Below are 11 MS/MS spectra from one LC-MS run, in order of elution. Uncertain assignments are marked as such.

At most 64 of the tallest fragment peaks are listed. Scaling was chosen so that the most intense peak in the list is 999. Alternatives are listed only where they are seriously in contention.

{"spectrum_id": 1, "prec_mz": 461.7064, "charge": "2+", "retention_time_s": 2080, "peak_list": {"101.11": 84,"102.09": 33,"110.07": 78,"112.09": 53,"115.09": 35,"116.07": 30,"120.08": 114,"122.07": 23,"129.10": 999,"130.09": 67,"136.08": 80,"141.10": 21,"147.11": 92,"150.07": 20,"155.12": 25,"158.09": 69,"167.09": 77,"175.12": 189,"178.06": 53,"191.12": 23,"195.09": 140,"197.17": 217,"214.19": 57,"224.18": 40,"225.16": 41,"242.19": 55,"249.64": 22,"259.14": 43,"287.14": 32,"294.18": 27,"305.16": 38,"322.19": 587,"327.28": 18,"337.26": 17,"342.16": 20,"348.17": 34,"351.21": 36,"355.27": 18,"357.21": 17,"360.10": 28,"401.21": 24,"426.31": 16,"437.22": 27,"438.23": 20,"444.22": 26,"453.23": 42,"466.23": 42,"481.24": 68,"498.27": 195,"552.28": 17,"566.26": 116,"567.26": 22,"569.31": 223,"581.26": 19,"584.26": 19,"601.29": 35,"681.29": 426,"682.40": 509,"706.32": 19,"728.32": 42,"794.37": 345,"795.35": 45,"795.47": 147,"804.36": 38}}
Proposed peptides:
* GHFDN[Deamidated]GFK, highly likely, 90%
Formula: C42H55N11O13
Marked peaks: immonium K = 101.11 | immonium H = 110.07 | immonium F = 120.08 | y1-H2O = 129.10 | y1-NH3 = 130.09 | y1 = 147.11 | a2 = 167.09 | b2 = 195.09 | y2 = 294.18 | b3 = 342.16 | y3 = 351.21 | y4 = 466.23 | y5 = 581.26 | y6 = 728.32

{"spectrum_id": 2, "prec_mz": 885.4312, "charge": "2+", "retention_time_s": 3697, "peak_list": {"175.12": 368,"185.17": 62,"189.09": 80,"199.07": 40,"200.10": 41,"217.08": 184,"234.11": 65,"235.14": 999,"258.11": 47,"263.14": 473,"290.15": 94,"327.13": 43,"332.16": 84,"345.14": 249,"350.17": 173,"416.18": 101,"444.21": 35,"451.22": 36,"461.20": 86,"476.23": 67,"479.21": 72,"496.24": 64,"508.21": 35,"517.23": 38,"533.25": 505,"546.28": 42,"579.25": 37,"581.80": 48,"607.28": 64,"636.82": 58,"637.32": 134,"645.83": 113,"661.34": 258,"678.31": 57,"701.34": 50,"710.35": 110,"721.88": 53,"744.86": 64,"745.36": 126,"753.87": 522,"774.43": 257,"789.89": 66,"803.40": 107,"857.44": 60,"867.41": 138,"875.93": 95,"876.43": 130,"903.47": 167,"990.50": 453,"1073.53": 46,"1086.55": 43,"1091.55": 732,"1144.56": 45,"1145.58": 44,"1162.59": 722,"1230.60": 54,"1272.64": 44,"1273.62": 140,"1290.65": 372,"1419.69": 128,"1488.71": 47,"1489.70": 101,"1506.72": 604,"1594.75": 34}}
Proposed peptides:
* YVSEQATSELKGWDR selected as M+1, almost certain, 99%
Formula: C77H117N21O27
Marked peaks: y1 = 175.12 | int TS = 189.09 | int SE-H2O = 199.07 | int QA = 200.10 | int SE = 217.08 | a2 = 235.14 | int EQ = 258.11 | b2 = 263.14 | y2 = 290.15 | int SEQ-H2O = 327.13 | b3-H2O = 332.16 | int SEQ = 345.14 | b3 = 350.17 | int SEQA = 416.18 | int VSEQ = 444.21 | a4 = 451.22 | b4-H2O = 461.20 | y3 = 476.23 | b4 = 479.21 | y4 = 533.25 | y9^2 = 546.28 | y10^2 = 581.80 | b5 = 607.28 | y11-H2O^2 = 636.82 | y11-NH3^2 = 637.32 | y11^2 = 645.83 | y5 = 661.34 | b6 = 678.31 | y12-H2O^2 = 701.34 | y12^2 = 710.35 | y13-H2O^2 = 744.86 | y13-NH3^2 = 745.36 | y13^2 = 753.87 | y6 = 774.43 | y14^2 = 803.40 | prec-H2O^2 = 875.93 | prec-NH3^2 = 876.43 | y7 = 903.47 | y8 = 990.50 | y9-H2O = 1073.53 | y9 = 1091.55 | y10 = 1162.59 | y11-H2O = 1272.64 | y11-NH3 = 1273.62 | y11 = 1290.65 | y12 = 1419.69 | y13-H2O = 1488.71 | y13-NH3 = 1489.70 | y13 = 1506.72 | b14 = 1594.75

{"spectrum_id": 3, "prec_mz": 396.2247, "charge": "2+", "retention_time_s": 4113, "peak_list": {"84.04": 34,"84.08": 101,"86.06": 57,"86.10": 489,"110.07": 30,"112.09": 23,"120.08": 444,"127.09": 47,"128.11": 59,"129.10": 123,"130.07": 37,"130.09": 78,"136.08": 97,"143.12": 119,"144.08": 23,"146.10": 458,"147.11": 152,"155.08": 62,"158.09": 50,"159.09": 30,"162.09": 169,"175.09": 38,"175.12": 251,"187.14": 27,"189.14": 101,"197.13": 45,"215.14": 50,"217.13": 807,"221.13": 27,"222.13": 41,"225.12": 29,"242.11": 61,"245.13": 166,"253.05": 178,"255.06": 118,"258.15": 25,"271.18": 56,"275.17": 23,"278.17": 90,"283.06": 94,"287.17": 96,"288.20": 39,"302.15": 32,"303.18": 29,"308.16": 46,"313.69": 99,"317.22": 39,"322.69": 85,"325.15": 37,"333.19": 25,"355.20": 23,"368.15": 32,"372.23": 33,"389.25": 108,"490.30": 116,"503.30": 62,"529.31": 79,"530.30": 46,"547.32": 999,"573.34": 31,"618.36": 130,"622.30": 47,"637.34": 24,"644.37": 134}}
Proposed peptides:
* [Delta:H(2)C(2)]-FAGTTIR, more likely than not, 70%
* other, less likely, 30%
Marked peaks: immonium L/I = 86.10 | immonium R-NH3 = 112.09 | immonium F = 120.08 | a1 = 146.10 | y1-NH3 = 158.09 | y1 = 175.12 | int TI-CO = 187.14 | int TI-H2O = 197.13 | int TI = 215.14 | a2 = 217.13 | b2 = 245.13 | y2-NH3 = 271.18 | y2 = 288.20 | b3 = 302.15 | y3-NH3 = 372.23 | y3 = 389.25 | y4 = 490.30 | y5-H2O = 529.31 | y5 = 547.32 | y6 = 618.36

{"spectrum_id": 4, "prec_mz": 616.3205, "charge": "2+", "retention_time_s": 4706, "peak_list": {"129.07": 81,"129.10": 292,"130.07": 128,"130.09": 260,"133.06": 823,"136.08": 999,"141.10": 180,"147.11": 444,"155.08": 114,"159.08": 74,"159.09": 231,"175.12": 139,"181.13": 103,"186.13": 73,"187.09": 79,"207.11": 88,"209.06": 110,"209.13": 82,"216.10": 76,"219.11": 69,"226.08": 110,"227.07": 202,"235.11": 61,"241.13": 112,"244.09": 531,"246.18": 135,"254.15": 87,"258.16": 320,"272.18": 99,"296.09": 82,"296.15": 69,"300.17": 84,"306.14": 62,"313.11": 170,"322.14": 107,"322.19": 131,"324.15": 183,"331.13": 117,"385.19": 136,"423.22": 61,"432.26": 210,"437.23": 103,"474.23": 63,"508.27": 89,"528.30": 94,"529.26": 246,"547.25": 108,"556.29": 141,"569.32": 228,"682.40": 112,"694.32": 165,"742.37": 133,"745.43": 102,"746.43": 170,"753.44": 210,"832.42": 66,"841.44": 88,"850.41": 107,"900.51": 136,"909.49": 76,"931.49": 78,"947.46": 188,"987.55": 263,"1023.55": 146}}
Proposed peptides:
* DQSFALHWVK selected as M+1, almost certain, 99%
Formula: C58H83N15O15
Marked peaks: y1-H2O = 129.10 | y1-NH3 = 130.09 | y1 = 147.11 | immonium W = 159.09 | a2 = 216.10 | b2-H2O = 226.08 | b2-NH3 = 227.07 | b2 = 244.09 | y2 = 246.18 | int SFA = 306.14 | b3-H2O = 313.11 | int ALH = 322.19 | b3 = 331.13 | int HWV = 423.22 | y3 = 432.26 | int LHW = 437.23 | int ALHW = 508.27 | y4 = 569.32 | y5 = 682.40 | y6 = 753.44 | y7 = 900.51 | y8 = 987.55

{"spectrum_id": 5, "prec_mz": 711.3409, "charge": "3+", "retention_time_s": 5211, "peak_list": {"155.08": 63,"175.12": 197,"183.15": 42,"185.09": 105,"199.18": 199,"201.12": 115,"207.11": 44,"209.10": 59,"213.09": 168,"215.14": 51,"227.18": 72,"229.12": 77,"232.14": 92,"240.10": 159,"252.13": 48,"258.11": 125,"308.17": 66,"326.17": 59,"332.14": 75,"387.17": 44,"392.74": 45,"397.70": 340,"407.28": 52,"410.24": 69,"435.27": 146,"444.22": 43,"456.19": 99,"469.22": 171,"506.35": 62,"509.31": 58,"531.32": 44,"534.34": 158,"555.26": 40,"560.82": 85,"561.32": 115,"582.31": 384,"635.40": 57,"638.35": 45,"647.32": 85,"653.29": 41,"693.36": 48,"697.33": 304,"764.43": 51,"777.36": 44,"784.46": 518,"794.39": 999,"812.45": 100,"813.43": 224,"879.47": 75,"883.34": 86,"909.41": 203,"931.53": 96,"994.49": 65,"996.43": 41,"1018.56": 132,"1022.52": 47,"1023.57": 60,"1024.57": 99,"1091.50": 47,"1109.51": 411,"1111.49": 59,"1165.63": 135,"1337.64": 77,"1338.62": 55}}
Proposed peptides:
* LIAHVTEDDDLDPDIYMR selected as M+1, almost certain, 99%
Formula: C92H143N23O33S
Marked peaks: y1 = 175.12 | int DP-CO = 185.09 | a2 = 199.18 | int VT = 201.12 | int AH = 209.10 | int DP = 213.09 | b2 = 227.18 | int DL = 229.12 | int LDP = 326.17 | y6^2 = 397.70 | a4 = 407.28 | b4 = 435.27 | y3 = 469.22 | a5 = 506.35 | b5 = 534.34 | b10^2 = 555.26 | y4 = 582.31 | y5 = 697.33 | b7 = 764.43 | y6-NH3 = 777.36 | y6 = 794.39 | b8 = 879.47 | y7 = 909.41 | b9 = 994.49 | b10-H2O = 1091.50 | b10 = 1109.51 | b12 = 1337.64

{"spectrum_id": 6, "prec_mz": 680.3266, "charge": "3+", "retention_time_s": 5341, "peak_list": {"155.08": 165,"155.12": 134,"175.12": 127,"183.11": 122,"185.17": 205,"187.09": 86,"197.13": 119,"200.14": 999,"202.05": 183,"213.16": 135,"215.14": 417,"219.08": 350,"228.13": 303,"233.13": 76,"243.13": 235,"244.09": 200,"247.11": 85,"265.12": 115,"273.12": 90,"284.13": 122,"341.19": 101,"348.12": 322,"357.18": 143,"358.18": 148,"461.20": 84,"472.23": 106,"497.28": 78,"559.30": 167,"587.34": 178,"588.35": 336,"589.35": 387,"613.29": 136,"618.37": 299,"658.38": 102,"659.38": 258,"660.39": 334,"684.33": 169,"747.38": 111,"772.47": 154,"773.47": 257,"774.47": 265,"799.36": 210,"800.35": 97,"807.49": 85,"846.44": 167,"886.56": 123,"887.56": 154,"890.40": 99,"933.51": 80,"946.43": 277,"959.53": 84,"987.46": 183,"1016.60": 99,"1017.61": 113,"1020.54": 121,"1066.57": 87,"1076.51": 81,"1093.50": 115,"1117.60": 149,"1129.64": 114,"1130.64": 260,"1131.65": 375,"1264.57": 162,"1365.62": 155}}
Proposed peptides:
* AM[Oxidation]EIVLTGNFFDAHEAEK selected as M+1, almost certain, 99%
Formula: C90H136N22O30S
Marked peaks: b2-CH4SO = 155.08 | b2 = 219.08 | b3-CH4SO = 284.13 | b3 = 348.12 | b4 = 461.20 | y5 = 613.29 | y6 = 684.33 | y7 = 799.36 | y8 = 946.43 | y9 = 1093.50 | y11 = 1264.57 | y12 = 1365.62

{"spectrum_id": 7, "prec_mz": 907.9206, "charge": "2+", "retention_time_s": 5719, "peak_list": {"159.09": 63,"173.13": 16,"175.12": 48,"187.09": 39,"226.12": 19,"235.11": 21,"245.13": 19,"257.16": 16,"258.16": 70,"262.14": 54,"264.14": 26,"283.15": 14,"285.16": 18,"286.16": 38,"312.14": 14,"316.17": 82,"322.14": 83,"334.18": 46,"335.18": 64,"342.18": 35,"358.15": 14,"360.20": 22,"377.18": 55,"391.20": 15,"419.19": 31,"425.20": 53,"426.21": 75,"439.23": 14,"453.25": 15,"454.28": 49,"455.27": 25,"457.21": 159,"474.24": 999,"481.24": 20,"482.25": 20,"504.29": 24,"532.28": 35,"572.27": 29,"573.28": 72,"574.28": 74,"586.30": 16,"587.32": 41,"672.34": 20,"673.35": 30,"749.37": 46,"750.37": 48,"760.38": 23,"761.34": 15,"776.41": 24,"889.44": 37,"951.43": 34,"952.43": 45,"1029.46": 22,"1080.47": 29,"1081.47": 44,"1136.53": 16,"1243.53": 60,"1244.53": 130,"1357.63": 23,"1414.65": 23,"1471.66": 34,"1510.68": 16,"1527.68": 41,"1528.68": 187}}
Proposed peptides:
* VWGGGIYESDYFYTR selected as M+2, almost certain, 98%
Formula: C86H113N19O25
Marked peaks: immonium W = 159.09 | y1 = 175.12 | a2 = 258.16 | b2 = 286.16 | y3 = 439.23 | y4 = 586.30 | y5 = 749.37 | y5 M+1 = 750.37 | y7 = 951.43 | y7 M+1 = 952.43 | y8 = 1080.47 | y8 M+1 = 1081.47 | y9 = 1243.53 | y9 M+1 = 1244.53 | y13 = 1527.68 | y13 M+1 = 1528.68

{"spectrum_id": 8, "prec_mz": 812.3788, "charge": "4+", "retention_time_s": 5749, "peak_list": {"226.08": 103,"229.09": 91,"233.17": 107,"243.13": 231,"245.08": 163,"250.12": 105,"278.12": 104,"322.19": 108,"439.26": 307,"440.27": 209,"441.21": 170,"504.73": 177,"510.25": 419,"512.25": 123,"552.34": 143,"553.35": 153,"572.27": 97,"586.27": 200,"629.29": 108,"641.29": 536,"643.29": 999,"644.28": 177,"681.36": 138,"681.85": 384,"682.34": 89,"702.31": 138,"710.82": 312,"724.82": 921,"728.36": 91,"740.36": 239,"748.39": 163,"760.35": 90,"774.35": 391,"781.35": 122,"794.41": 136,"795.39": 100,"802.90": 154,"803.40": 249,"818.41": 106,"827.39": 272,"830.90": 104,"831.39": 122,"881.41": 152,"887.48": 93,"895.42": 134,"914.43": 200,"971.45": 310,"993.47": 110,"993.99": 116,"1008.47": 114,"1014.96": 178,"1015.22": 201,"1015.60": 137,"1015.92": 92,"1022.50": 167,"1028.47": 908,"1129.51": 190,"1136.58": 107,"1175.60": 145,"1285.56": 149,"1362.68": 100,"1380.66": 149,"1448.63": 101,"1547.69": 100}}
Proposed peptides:
* FTHLQHDEYNYVIEVNNTGGSSVMGMFR selected as M+1, highly likely, 95%
Formula: C142H209N39O45S2
Marked peaks: int NN = 229.09 | int IE = 243.13 | int DE = 245.08 | int YN-CO = 250.12 | int YN = 278.12 | y2 = 322.19 | b8^2 = 504.73 | y4 = 510.25 | b9^2 = 586.27 | y5 = 641.29 | b10^2 = 643.29 | b11^2 = 724.82 | y6 = 740.36 | b12^2 = 774.35 | y7 = 827.39 | b13^2 = 830.90 | b14^2 = 895.42 | y8 = 914.43 | y9 = 971.45 | b16-NH3^2 = 993.47 | y10 = 1028.47 | y11 = 1129.51 | b10 = 1285.56 | b11 = 1448.63 | b12 = 1547.69

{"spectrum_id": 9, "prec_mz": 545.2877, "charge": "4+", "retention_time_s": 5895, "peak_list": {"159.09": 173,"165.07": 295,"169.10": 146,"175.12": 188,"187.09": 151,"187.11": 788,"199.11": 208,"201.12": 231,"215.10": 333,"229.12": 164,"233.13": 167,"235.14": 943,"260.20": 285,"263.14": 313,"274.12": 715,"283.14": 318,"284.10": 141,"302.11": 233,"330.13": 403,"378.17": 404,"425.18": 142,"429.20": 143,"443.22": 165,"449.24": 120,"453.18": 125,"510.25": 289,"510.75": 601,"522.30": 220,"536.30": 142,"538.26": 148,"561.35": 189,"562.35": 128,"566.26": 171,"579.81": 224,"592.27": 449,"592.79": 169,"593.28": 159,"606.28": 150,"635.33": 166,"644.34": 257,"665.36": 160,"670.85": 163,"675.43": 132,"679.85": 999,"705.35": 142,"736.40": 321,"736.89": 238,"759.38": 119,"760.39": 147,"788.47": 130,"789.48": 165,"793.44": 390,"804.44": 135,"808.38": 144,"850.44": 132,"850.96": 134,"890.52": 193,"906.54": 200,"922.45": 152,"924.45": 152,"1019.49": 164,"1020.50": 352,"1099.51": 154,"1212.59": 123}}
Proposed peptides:
* YVDVDLLAEDHLKEEFLK selected as M+2, almost certain, 99%
Formula: C100H154N22O32
Marked peaks: a2 = 235.14 | y2 = 260.20 | b2 = 263.14 | int DVD = 330.13 | b3 = 378.17 | int VDVD = 429.20 | int DVDL = 443.22 | int AEDH = 453.18 | y8^2 = 522.30 | y4 = 536.30 | y9^2 = 579.81 | b5 = 592.27 | y10-H2O^2 = 635.33 | y10^2 = 644.34 | y5 = 665.36 | y11-H2O^2 = 670.85 | y11^2 = 679.85 | b6 = 705.35 | y12^2 = 736.40 | y6 = 793.44 | y14^2 = 850.44 | y7 = 906.54

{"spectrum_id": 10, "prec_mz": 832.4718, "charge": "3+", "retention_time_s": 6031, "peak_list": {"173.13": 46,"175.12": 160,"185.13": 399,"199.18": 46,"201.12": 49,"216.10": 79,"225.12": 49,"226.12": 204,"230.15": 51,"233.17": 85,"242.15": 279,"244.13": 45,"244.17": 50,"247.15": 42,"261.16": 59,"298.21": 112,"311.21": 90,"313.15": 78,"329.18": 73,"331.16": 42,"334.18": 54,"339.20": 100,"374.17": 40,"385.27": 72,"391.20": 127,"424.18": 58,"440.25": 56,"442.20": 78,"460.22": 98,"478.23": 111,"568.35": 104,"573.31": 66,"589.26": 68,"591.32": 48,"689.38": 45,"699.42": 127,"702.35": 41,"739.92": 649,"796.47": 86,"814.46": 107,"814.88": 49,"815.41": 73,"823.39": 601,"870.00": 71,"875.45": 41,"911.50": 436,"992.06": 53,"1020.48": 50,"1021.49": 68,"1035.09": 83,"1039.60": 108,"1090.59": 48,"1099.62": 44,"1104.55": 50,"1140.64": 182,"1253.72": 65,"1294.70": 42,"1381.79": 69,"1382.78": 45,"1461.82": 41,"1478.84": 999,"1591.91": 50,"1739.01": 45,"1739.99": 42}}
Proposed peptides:
* AIIQSGSVFIPGAITKPDNSIPIR selected as M+1, highly likely, 90%
* AIIQ[Deamidated]SGSVFIPGAITKPDNSIPIR, less likely, 5%
The extra dalton could be deamidation or an isotope peak.
Formula: C113H188N30O33
Marked peaks (best match): int SI-CO = 173.13 | y1 = 175.12 | b2 = 185.13 | int SI = 201.12 | int QS = 216.10 | int PGA = 226.12 | int TK = 230.15 | int FI-CO = 233.17 | int IQ = 242.15 | int GSV = 244.13 | int VF = 247.15 | int FI = 261.16 | b3 = 298.21 | int IQS = 329.18 | int SGSV = 331.16 | int SVF = 334.18 | int IPGA = 339.20 | int GSVF = 391.20 | int PGAIT = 440.25 | y5-NH3 = 568.35 | y6 = 699.42 | y14^2 = 739.92 | y15^2 = 796.47 | y16^2 = 870.00 | y8 = 911.50 | y20^2 = 1035.09 | y9 = 1039.60 | y21-NH3^2 = 1090.59 | y10 = 1140.64 | y11 = 1253.72 | y13 = 1381.79 | y14-NH3 = 1461.82 | y14 = 1478.84 | y15 = 1591.91 | y16 = 1739.01

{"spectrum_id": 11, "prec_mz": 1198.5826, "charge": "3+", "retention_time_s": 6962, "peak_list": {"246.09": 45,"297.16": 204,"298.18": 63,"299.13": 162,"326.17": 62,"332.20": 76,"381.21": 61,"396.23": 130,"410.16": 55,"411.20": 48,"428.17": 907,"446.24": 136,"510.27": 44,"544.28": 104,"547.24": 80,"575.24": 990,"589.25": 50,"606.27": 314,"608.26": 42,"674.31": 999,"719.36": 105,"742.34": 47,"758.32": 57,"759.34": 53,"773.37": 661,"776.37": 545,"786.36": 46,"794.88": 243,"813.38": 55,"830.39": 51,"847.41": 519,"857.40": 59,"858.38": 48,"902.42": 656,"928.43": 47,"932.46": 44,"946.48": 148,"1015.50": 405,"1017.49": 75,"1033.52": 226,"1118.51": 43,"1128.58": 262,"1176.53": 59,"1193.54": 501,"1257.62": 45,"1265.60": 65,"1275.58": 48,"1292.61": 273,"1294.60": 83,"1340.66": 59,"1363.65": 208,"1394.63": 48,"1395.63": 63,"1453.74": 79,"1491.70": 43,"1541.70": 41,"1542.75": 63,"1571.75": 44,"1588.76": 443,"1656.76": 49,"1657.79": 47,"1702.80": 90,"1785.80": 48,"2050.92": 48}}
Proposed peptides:
* LADEFVVELIETLASEMNPQAVC[Carbamidomethyl]SVAGLC[Carbamidomethyl]NNAK selected as M+1, highly likely, 85%
* other, less likely, 15%
Formula: C153H250N40O53S3
Marked peaks: int MN = 246.09 | int PQA = 297.16 | y3 = 332.20 | int PQAV = 396.23 | int NPQA = 411.20 | y4 = 446.24 | y5-NH3 = 589.25 | y5 = 606.27 | y6 = 719.36 | y7-NH3 = 759.34 | y7 = 776.37 | y15-NH3^2 = 786.36 | y15^2 = 794.88 | y8-NH3 = 830.39 | y8 = 847.41 | y9 = 946.48 | y10-H2O = 1015.50 | y10 = 1033.52 | y11 = 1193.54 | y12-NH3 = 1275.58 | y12 = 1292.61 | y13 = 1363.65 | y14 = 1491.70 | y15-NH3 = 1571.75 | y15 = 1588.76 | y16 = 1702.80

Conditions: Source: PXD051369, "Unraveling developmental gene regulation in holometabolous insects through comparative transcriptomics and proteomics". Organism: Bombyx mori. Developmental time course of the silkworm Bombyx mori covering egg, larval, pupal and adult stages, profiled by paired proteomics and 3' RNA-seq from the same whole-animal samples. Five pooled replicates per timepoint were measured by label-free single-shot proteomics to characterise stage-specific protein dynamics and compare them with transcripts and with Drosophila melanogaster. Proteolysis: trypsin. Fragmentation: HCD; instrument: Orbitrap Exploris 480.